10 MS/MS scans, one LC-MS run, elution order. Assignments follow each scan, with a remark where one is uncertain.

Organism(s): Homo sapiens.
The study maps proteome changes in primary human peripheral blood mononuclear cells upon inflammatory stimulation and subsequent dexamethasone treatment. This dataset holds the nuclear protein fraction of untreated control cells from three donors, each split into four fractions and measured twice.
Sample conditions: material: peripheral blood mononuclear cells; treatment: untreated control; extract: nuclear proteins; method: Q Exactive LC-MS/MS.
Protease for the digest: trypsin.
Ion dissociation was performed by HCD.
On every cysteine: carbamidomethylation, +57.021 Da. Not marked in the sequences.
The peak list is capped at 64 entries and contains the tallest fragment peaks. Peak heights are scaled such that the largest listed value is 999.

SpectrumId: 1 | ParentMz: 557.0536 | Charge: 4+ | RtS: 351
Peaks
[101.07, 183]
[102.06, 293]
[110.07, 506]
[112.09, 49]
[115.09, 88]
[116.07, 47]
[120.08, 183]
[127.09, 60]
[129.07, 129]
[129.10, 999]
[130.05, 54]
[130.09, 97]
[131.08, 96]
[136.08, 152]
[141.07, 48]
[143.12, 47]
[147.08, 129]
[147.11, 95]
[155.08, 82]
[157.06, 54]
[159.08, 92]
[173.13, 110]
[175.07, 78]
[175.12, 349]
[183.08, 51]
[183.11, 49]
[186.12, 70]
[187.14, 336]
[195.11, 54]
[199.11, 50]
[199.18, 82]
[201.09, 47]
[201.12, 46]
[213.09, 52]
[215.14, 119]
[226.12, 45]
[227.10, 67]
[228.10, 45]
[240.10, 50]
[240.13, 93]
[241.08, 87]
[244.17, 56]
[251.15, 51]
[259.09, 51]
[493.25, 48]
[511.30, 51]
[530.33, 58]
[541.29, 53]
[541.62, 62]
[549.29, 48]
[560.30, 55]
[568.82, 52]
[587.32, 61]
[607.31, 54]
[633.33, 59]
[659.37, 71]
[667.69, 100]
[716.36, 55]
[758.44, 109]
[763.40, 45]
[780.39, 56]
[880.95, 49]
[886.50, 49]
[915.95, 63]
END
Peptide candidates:
1) TLLHGTRGTHQHQVELIER (confidence 90%)
Formula: C95H157N33O29; Precursor mass error: +1.3 ppm; Matched intensity: 32%; Backbone bonds with an ion: 7 of 18
Explained peaks: 101.07 imm(Q); 102.06 imm(E); 110.07 imm(H); 112.09 imm(R-NH3); 175.12 y1+; 187.14 a2+; 215.14 b2+; 530.33 y4+; 633.33 y16+++; 659.37 y5+; 758.44 y6+; 886.50 y7+

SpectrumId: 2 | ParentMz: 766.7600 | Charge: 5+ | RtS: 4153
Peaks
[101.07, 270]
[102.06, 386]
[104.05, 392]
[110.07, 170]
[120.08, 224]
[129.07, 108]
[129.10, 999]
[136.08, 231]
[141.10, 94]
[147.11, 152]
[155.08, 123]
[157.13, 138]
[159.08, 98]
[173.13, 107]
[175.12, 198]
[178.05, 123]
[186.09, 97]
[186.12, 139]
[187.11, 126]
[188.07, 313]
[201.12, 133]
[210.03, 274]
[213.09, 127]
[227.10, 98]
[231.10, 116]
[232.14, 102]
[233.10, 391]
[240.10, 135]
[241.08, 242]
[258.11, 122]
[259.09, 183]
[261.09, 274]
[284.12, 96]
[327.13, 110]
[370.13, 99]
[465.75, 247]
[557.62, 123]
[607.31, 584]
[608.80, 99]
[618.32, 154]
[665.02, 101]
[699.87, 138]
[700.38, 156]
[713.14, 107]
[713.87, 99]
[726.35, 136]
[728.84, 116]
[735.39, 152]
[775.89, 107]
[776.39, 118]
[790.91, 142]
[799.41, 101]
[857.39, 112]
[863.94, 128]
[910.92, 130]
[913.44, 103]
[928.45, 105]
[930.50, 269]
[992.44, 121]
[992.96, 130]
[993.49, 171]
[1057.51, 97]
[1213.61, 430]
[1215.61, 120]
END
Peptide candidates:
1) MEGGTEN[Deamidated]DLRILEQEEEEEQAGKPGEPSKKEEGR (confidence 45%)
2) MEGGTENDLRILEQ[Deamidated]EEEEEQAGKPGEPSKKEEGR (confidence 25%)
3) MEGGTENDLRILEQEEEEEQAGKPGEPSKKEEGR at M+1 (confidence 15%)
Explained peaks (best match): 101.07 imm(Q); 102.06 imm(E); 104.05 imm(M); 175.12 y1+; 232.14 y2+; 233.10 a2+; 261.09 b2+; 284.12 PGE internal; 465.75 y8++; 607.31 y11++; 618.32 y5+; 699.87 y13++; 700.38 y13++ isotope; 735.39 y14++; 790.91 y15-NH3++; 799.41 y15++; 863.94 y16++; 928.45 y17++; 930.50 y8+; 1057.51 y19++; 1213.61 y11+

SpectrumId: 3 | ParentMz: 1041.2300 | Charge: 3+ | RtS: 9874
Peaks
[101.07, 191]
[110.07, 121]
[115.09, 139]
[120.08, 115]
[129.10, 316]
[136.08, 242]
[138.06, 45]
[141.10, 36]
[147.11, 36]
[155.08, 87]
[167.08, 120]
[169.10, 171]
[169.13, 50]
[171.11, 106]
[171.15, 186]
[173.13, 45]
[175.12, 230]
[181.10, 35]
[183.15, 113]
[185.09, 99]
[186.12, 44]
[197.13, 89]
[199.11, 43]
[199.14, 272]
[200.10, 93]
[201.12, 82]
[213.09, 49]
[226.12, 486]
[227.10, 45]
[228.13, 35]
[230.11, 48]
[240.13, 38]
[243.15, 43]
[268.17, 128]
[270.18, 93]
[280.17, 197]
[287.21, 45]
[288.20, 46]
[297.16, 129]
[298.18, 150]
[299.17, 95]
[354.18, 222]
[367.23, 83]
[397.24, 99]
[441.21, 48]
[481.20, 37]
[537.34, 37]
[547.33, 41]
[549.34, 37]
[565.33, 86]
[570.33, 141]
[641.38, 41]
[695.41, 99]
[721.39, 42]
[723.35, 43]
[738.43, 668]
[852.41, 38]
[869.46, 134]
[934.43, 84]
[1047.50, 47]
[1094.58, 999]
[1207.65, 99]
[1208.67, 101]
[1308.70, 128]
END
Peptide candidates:
1) VVAQPSLPAVPQQSGGPAQTLPQMPAGPQIR at M+1 (confidence 90%)
Formula: C137H226N40O41S; Matched intensity: 61%; Backbone bonds with an ion: 12 of 30
Explained peaks: 101.07 imm(Q); 171.15 a2+; 175.12 y1+; 199.14 b2+; 226.12 GPA internal; 268.17 PAV internal; 270.18 b3+; 280.17 PSL-H2O internal; 288.20 y2+; 297.16 AQP internal; 298.18 PSL internal; 299.17 VAQ internal; 354.18 PQQ internal; 441.21 PQQS internal; 565.33 PSLPAV internal; 570.33 y5+; 641.38 y6+; 695.41 b7+; 721.39 y7-NH3+; 738.43 y7+; 869.46 y8+; 1094.58 y10+; 1207.65 y11+; 1308.70 y12+

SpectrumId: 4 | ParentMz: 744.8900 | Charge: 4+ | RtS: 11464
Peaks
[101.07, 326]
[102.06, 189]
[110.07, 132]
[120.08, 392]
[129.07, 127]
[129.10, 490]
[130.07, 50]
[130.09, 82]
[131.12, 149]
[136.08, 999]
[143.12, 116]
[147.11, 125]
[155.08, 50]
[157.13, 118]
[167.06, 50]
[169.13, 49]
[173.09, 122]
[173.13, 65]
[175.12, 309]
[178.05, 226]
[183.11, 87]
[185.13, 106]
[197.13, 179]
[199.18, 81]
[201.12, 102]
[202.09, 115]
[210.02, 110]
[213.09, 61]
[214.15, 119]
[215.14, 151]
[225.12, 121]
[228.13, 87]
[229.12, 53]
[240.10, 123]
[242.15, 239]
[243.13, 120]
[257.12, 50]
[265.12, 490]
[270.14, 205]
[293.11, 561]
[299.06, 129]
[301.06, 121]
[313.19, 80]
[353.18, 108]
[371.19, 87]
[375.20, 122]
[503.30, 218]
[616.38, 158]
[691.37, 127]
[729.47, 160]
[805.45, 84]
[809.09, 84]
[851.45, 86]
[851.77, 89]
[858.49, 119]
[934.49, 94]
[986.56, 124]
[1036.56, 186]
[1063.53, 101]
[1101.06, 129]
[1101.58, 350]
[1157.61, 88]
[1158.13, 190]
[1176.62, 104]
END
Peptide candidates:
1) YELQQLEGSSDRILELDQELIKAER at M+1 (confidence 90%)
Formula: C128H211N35O46; Matched intensity: 46%; Backbone bonds with an ion: 11 of 24
Explained peaks: 101.07 imm(Q); 102.06 imm(E); 136.08 imm(Y); 175.12 y1+; 265.12 a2+; 293.11 b2+; 353.18 ELQ-H2O internal; 371.19 ELQ internal; 375.20 y3+; 503.30 y4+; 616.38 y5+; 691.37 y18+++; 729.47 y6+; 934.49 b24+++; 986.56 y8+; 1036.56 y18++; 1101.06 y19++; 1101.58 y9+; 1157.61 y20++

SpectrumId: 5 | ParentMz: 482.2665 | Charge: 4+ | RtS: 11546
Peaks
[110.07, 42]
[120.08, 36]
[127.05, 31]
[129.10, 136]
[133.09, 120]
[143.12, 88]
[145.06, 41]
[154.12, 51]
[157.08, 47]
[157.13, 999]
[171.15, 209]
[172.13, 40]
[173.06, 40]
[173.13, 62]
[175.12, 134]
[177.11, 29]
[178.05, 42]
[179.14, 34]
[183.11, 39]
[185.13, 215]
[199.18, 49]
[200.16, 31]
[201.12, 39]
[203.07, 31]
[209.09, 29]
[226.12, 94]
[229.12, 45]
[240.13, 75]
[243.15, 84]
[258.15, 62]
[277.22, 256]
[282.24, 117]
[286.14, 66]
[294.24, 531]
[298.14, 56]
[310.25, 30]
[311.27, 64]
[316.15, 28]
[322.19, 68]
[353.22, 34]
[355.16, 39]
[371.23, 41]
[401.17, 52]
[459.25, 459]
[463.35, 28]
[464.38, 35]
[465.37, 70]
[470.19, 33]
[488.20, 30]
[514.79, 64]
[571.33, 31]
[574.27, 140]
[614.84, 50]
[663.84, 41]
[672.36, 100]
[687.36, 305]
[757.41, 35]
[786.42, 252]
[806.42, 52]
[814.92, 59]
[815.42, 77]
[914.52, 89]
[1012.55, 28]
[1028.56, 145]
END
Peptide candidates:
1) AILN[Deamidated]GIDSINKVLDHFR (confidence 99%)
Formula: C86H140N24O26; Precursor mass error: -0.1 ppm; Matched intensity: 61%; Backbone bonds with an ion: 14 of 16
Explained peaks: 110.07 imm(H); 120.08 imm(F); 145.06 N[Deamidated]G-CO internal; 157.13 a2+; 173.06 N[Deamidated]G internal; 173.13 SI-CO internal; 175.12 y1+; 183.11 SI-H2O internal; 185.13 b2+; 201.12 SI internal; 203.07 DS internal; 229.12 LN[Deamidated] internal; 243.15 NK internal; 286.14 LN[Deamidated]G internal; 298.14 IDS-H2O internal; 316.15 IDS internal; 322.19 y2+; 401.17 N[Deamidated]GID internal; 459.25 y3+; 514.79 y8++; 571.33 y9++; 574.27 y4+; 614.84 y10++; 663.84 y11-NH3++; 672.36 y11++; 687.36 y5+; 757.41 y13++; 786.42 y6+; 806.42 y14-NH3++; 814.92 y14++; 815.42 y14++ isotope; 914.52 y7+; 1028.56 y8+

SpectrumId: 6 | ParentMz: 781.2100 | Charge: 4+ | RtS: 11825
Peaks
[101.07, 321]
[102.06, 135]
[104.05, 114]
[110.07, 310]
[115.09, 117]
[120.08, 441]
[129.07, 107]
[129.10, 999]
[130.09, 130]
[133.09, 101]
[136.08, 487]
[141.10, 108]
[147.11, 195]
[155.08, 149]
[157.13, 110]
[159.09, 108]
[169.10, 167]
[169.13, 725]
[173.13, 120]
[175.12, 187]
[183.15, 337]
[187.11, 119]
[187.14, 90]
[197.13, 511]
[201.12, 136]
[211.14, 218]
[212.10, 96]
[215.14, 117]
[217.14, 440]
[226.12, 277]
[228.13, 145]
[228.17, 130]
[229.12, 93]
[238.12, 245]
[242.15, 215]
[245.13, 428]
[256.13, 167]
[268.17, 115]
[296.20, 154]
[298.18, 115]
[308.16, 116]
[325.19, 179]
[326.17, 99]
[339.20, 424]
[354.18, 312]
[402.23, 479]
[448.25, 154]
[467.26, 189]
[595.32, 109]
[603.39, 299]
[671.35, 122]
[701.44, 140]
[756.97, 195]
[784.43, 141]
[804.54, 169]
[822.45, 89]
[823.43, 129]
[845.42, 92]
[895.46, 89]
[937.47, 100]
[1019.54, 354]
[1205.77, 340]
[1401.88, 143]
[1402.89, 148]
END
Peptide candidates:
1) IMLTTPQQIQLNPLQPVPVVKPAVLPGTK at M+1 (confidence 45%)
2) anything else (confidence 55%)
Explained peaks: 101.07 imm(Q); 104.05 imm(M); 129.10 y1-H2O+; 130.09 y1-NH3+; 147.11 y1+; 217.14 a2+; 238.12 PGT-H2O internal; 245.13 b2+; 256.13 PGT internal; 268.17 PAV internal; 296.20 VPV internal; 325.19 LNP internal; 339.20 PLQ internal; 354.18 PQQ internal; 402.23 y4+; 467.26 PQQI internal; 595.32 PQQIQ internal; 603.39 y12++; 701.44 y14++; 756.97 y15-NH3++; 895.46 b8-H2O+; 1205.77 y12+; 1401.88 y14+; 1402.89 y14+ isotope

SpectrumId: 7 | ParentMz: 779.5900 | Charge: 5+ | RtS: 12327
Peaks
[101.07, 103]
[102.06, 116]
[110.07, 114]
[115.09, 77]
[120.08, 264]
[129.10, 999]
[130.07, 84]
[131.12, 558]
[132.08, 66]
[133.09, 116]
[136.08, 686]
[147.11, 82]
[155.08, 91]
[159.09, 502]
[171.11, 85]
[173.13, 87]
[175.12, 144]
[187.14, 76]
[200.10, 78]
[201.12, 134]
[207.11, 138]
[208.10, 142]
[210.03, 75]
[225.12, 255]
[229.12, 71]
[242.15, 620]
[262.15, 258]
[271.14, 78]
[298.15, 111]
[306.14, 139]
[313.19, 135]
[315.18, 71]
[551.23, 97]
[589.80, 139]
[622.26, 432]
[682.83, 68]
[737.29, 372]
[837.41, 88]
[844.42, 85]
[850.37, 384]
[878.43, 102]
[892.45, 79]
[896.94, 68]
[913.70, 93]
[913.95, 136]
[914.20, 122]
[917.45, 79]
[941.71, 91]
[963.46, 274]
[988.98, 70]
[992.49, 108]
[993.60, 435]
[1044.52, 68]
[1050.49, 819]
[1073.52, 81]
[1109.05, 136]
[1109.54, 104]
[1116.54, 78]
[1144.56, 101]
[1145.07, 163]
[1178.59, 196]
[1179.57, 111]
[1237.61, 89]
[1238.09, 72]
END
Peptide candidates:
1) LQAAYAGDKADDIQKRENEVLEAWKSLLDACESR at M+1 (confidence 85%)
2) anything else (confidence 15%)
Formula: C166H266N48O58S; Matched intensity: 55%; Backbone bonds with an ion: 14 of 33
Explained peaks: 101.07 imm(Q); 102.06 imm(E); 136.08 imm(Y); 159.09 imm(W); 173.13 SL-CO internal; 175.12 y1+; 200.10 QA internal; 201.12 SL internal; 225.12 b2-NH3+; 229.12 DI internal; 242.15 b2+; 262.15 y2+; 271.14 QAA internal; 306.14 AAY internal; 313.19 b3+; 315.18 WK internal; 551.23 y4+; 589.80 y10++; 622.26 y5+; 682.83 y11++; 737.29 y6+; 850.37 y7+; 963.46 y8+; 992.49 y25+++; 1050.49 y9+; 1073.52 y27+++; 1144.56 y19-NH3++; 1178.59 y10+

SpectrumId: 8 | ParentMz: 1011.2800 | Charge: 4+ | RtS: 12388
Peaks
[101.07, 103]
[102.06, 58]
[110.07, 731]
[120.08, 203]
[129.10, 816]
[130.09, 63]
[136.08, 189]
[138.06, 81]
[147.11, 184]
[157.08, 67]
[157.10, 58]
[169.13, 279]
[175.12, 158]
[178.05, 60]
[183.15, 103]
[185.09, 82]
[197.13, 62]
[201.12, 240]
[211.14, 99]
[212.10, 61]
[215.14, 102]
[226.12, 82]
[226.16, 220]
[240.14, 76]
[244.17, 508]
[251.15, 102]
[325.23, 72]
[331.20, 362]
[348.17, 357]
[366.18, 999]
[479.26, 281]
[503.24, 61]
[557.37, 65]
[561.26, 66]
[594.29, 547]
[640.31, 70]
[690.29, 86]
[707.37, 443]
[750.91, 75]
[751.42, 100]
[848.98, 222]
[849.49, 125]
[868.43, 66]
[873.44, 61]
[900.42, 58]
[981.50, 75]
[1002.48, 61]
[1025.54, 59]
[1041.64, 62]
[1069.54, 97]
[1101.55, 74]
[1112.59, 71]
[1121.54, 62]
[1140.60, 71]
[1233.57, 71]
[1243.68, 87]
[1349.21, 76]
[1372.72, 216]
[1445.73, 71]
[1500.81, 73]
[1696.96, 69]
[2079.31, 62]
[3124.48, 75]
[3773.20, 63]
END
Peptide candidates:
1) DIHLDLPSNNNLVSKDTEEPLPVKESDQTLAALLSPK at M+1 (confidence 80%)
2) anything else (confidence 20%)
Explained peaks: 101.07 imm(Q); 102.06 imm(E); 110.07 imm(H); 129.10 y1-H2O+; 130.09 y1-NH3+; 147.11 y1+; 157.10 y3-H2O++; 169.13 PV-CO internal; 183.15 LP-CO internal; 185.09 PS internal; 197.13 PV internal; 201.12 a2+; 211.14 LP internal; 215.14 TL internal; 226.16 y2-H2O+; 240.14 b4++; 244.17 y2+; 251.15 IH internal; 325.23 PVK internal; 331.20 y3+; 348.17 b3-H2O+; 366.18 b3+; 479.26 b4+; 557.37 y5+; 594.29 b5+; 640.31 PSNNNL internal; 707.37 b6+; 750.91 y14++; 848.98 y16++; 873.44 b8-H2O+; 1041.64 y10+; 1101.55 b10-H2O+; 1233.57 b11+; 1243.68 y12+; 1372.72 y13+; 1445.73 b13+; 1500.81 y14+; 1696.96 y16+

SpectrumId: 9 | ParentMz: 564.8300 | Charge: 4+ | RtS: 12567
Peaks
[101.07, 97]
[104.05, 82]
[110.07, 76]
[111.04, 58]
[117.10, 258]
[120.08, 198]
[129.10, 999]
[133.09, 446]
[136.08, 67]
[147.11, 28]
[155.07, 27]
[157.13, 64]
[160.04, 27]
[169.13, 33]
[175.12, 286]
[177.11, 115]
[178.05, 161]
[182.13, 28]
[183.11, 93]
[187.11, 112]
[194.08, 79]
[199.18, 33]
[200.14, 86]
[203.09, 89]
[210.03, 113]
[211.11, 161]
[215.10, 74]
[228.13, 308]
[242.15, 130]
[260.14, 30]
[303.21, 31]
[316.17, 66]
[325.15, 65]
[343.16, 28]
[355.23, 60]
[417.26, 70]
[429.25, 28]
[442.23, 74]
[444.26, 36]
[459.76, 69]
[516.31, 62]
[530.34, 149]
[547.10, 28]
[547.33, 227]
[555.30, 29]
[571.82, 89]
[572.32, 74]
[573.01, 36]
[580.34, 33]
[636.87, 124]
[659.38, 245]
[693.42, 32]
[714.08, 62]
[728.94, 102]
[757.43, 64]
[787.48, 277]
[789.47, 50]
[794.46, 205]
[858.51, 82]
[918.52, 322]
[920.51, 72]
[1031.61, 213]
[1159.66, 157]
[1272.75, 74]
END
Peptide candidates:
1) VQVDVKMAILQIMKELNKR (confidence 99%)
Formula: C99H178N28O27S2; Precursor mass error: +2.3 ppm; Matched intensity: 54%; Backbone bonds with an ion: 16 of 18
Explained peaks: 101.07 imm(Q); 104.05 imm(M); 175.12 y1+; 187.11 VD-CO internal; 200.14 a2+; 203.09 MA internal; 211.11 b2-NH3+; 215.10 VD internal; 228.13 b2+; 242.15 LQ internal; 260.14 KM internal; 303.21 y2+; 316.17 MAI internal; 343.16 QVD internal; 355.23 ILQ internal; 417.26 y3+; 429.25 MAIL internal; 442.23 b4+; 444.26 KMAI internal; 459.76 y7++; 516.31 y8++; 530.34 y4+; 571.82 y9-NH3++; 580.34 y9++; 636.87 y10++; 659.38 y5+; 693.42 y11++; 728.94 y12++; 787.48 y6+; 794.46 y13++; 858.51 y14++; 918.52 y7+; 920.51 b16++; 1031.61 y8+; 1159.66 y9+; 1272.75 y10+

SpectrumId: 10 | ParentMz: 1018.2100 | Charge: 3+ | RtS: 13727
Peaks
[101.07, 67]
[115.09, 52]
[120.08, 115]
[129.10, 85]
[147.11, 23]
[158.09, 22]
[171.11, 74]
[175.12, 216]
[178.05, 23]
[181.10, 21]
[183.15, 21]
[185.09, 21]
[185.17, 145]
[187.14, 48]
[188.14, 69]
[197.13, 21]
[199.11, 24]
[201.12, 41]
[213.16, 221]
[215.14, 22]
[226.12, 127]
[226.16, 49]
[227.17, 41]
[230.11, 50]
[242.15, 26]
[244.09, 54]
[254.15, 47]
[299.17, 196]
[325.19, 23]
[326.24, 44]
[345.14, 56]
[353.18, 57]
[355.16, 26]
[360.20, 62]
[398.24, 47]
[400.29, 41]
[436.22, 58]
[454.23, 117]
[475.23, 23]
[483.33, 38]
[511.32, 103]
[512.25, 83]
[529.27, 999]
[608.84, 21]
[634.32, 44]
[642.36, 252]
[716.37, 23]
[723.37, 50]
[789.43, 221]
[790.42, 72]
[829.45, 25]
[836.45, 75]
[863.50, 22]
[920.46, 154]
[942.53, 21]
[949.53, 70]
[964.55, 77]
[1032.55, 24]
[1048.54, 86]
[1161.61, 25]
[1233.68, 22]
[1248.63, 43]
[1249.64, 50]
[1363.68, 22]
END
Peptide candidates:
1) IVLGQPPSATPTAILTQDSLQMFLPQER at M+1 (confidence 85%)
2) anything else (confidence 15%)
Formula: C136H223N35O42S; Matched intensity: 80%; Backbone bonds with an ion: 15 of 27
Explained peaks: 101.07 imm(Q); 120.08 imm(F); 158.09 y1-NH3+; 171.11 LG internal; 175.12 y1+; 181.10 TP-H2O internal; 185.09 PS internal; 185.17 a2+; 187.14 LT-CO internal; 197.13 LT-H2O internal; 199.11 TP internal; 201.12 SL internal; 213.16 b2+; 215.14 LT internal; 226.12 QP internal; 227.17 IL internal; 230.11 TQ internal; 242.15 LQ internal; 244.09 QD internal; 299.17 LGQ internal; 326.24 b3+; 345.14 TQD internal; 353.18 PPSA internal; 355.16 PQE internal; 398.24 VLGQ internal; 454.23 PPSAT internal; 483.33 a5+; 511.32 b5+; 512.25 y4-NH3+; 529.27 y4+; 642.36 y5+; 789.43 y6+; 863.50 b9+; 920.46 y7+; 964.55 b10+; 1048.54 y8+; 1161.61 y9+; 1233.68 b13+; 1248.63 y10+; 1249.64 y10+ isotope; 1363.68 y11+